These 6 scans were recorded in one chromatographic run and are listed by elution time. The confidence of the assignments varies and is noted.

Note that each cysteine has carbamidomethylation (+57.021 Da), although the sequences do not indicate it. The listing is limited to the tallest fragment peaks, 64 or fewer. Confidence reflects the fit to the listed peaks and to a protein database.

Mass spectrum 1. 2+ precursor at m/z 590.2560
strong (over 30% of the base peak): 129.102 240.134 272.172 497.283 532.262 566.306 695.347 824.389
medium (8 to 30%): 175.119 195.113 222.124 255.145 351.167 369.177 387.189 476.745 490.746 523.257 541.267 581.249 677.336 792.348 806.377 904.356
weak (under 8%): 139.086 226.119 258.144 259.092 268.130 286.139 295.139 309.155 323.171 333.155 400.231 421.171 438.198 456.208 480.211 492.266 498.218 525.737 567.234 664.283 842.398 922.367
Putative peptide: EKEES(+79.97)PQPR 99%
Molecular formula: C45H75N14O21P
Explained intensity: 61%
Backbone bonds with an ion: 8 of 8
Annotation:
mz,ion
175.119,y1
226.119,internal PQ
240.134,b2-H2O
255.145,y2-NH3
258.144,b2
259.092,internal EE
272.172,y2
323.171,internal PQP
369.177,b3-H2O
387.189,b3
400.231,y3
476.745,y8-H3PO4^2+
497.283,y4
498.218,b4-H2O
525.737,y8^2+
541.267,prec-H3PO4^2+
566.306,y5-H3PO4
581.249,prec-H2O^2+
664.283,y5
695.347,y6-H3PO4
824.389,y7-H3PO4
904.356,y7-H2O
922.367,y7

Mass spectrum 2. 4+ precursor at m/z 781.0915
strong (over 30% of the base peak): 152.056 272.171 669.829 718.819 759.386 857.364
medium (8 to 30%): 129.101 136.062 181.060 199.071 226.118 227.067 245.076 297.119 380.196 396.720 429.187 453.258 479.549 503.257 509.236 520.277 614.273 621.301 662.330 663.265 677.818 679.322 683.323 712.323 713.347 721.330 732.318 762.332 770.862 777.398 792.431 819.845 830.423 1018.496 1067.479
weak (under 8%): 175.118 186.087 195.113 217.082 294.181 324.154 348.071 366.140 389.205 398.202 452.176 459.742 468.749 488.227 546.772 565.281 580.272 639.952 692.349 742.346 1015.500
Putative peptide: EDPQARPLEGSSSEDSPPEGQAPPSHS(+79.97)PR 75% or EDPQARPLEGSSSEDSPPEGQAPPS(+79.97)HSPR 15%
Too few site-determining ions to place the modification firmly.
Annotation, assuming the first:
mz,ion
175.118,y1
186.087,internal GQ
195.113,internal PP
217.082,a2
226.118,internal PQ
227.067,b2-H2O
245.076,b2
272.171,y2
324.154,internal PPE
380.196,y7-H3PO4^2+
429.187,y7^2+
452.176,b4-H2O
453.258,internal PQAR
479.549,y13^3+
509.236,internal PPEGQ
565.281,y5-H3PO4
580.272,internal PPEGQA
621.301,y12-H3PO4^2+
662.330,y6-H3PO4
663.265,y5
669.829,y13-H3PO4^2+
677.818,b13^2+
679.322,b6-H2O
713.347,y14-H3PO4^2+
718.819,y13^2+
742.346,b14^2+
759.386,y7-H3PO4
762.332,y14^2+
770.862,y15-H3PO4^2+
819.845,y15^2+
830.423,y8-H3PO4
857.364,y7
1015.500,y10-H3PO4
1018.496,b9-H2O

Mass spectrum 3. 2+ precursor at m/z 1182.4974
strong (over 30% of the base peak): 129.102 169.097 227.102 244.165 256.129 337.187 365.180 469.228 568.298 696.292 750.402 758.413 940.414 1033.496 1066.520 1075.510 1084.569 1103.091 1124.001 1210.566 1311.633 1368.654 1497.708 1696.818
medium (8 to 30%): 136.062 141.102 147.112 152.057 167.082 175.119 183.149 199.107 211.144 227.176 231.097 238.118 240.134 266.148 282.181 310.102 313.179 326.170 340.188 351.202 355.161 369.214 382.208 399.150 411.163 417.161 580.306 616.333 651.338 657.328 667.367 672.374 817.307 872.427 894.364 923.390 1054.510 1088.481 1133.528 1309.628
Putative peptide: LPASPSGSEDLSSVSSS(+79.97)PTSS(+79.97)PK 25% or LPASPSGSEDLSSVS(+79.97)SSPTSS(+79.97)PK 20% or LPASPSGSEDLSS(+79.97)VSSSPTSS(+79.97)PK 20% or LPASPSGSEDLSSVSS(+79.97)SPTSS(+79.97)PK 15% or anything else 20%
Too few site-determining ions to place the modification firmly.
Annotation, assuming the first:
mz,ion
129.102,y1-H2O
147.112,y1
183.149,a2
211.144,b2
244.165,y2
282.181,b3
351.202,b4-H2O
369.214,b4
411.163,y3
696.292,y6
1054.510,b11
1133.528,prec-H3PO4^2+
1210.566,b13-H2O
1309.628,b14-H2O

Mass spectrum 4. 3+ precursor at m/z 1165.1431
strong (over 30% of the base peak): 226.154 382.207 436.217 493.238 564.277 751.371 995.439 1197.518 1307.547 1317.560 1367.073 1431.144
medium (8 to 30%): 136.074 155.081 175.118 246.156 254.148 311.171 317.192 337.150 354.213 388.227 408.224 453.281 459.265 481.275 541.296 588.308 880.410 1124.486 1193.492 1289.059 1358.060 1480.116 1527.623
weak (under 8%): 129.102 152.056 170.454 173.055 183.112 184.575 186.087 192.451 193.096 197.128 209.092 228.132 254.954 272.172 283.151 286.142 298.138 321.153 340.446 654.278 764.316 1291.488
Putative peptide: (-17.03)-QAPGVGAVGGGS(+79.97)PEREEVGAGYNS(+79.97)EDEYEAAAAR 99%
Molecular formula: C139H211N41O61P2
Explained intensity: 58%
Backbone bonds with an ion: 15 of 33
Annotation:
mz,ion
136.074,Imm-Y
155.081,a2
175.118,y1
186.087,internal GAG
228.132,internal VGA
246.156,y2
254.148,internal PGV
286.142,y6-NH3^2+
311.171,internal PGVG
317.192,y3
337.150,b4
382.207,internal PGVGA
388.227,y4
408.224,a5
436.217,b5
459.265,y5
481.275,internal PGVGAV
493.238,b6
564.277,b7
588.308,y6
654.278,y12-H3PO4^2+
751.371,y7
764.316,y14-H3PO4^2+
880.410,y8
995.439,y9
1124.486,y10
1193.492,y11-H3PO4
1291.488,y11
1307.547,y12-H3PO4
1527.623,y14-H3PO4

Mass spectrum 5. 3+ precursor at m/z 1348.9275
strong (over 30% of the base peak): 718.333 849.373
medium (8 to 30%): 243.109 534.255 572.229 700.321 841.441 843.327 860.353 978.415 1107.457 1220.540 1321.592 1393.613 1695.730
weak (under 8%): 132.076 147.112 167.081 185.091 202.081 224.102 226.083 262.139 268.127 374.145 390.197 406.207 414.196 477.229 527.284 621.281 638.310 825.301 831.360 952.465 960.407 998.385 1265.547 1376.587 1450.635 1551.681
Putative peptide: NQMGDSNISS(+79.97)PGLQPSTQLSNLGSTETLEEMPSGSQDK 55% or NQMGDSNISSPGLQPSTQLS(+79.97)NLGSTETLEEMPSGSQDK 10% or NQMGDSNISSPGLQPS(+79.97)TQLSNLGSTETLEEMPSGSQDK 10% or NQMGDSNIS(+79.97)SPGLQPSTQLSNLGSTETLEEMPSGSQDK 5% or anything else 20%
Too few site-determining ions to place the modification firmly.
Annotation, assuming the first:
mz,ion
147.112,y1
167.081,internal PS-H2O
185.091,internal PS
202.081,internal SN
226.083,b2-NH3
243.109,b2
262.139,y2
374.145,b3
390.197,y3
414.196,internal QPST
477.229,y4
534.255,y5
572.229,internal PSGSQD
621.281,y6
700.321,y7-H2O
718.333,y7
831.360,y8-H2O
843.327,b8-NH3
849.373,y8
860.353,b8
960.407,y9-H2O
978.415,y9
1107.457,y10
1220.540,y11
1321.592,y12
1450.635,y13
1551.681,y14
1695.730,y16

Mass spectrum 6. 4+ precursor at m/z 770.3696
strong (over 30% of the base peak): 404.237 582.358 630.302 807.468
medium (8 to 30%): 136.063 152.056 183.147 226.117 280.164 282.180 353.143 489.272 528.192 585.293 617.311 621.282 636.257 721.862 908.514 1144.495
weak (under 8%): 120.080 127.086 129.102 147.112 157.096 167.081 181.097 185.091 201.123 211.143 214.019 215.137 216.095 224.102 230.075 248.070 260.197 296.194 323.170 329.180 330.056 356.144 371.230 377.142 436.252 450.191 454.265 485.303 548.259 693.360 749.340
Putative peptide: LSLTSDPEEGDPLALGPES(+79.97)PGEPQPPQLK 90%
Molecular formula: C131H209N32O51P
Explained intensity: 57%
Backbone bonds with an ion: 8 of 28
Annotation:
mz,ion
129.102,y1-H2O
147.112,y1
183.147,internal PL-CO
201.123,b2
211.143,internal PL
215.137,internal LT
226.117,internal PQ
260.197,y2
282.180,internal PLA
296.194,b3-H2O
323.170,internal PQP
356.144,internal PEE
371.230,y3-NH3
404.237,y7^2+
436.252,internal PPQL
485.303,y4
528.192,internal PEEGD
582.358,y5
617.311,b6
721.862,y14-H3PO4^2+
807.468,y7
1144.495,b11

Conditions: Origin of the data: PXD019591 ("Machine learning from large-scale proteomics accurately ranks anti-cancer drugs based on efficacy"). The biological material was derived from Homo sapiens. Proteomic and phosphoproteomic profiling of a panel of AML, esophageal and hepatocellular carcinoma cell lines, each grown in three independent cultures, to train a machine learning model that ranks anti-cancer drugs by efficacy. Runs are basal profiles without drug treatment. The sample: material: cancer cell line. Cleavage enzyme: trypsin. Source instrument: Q Exactive Plus.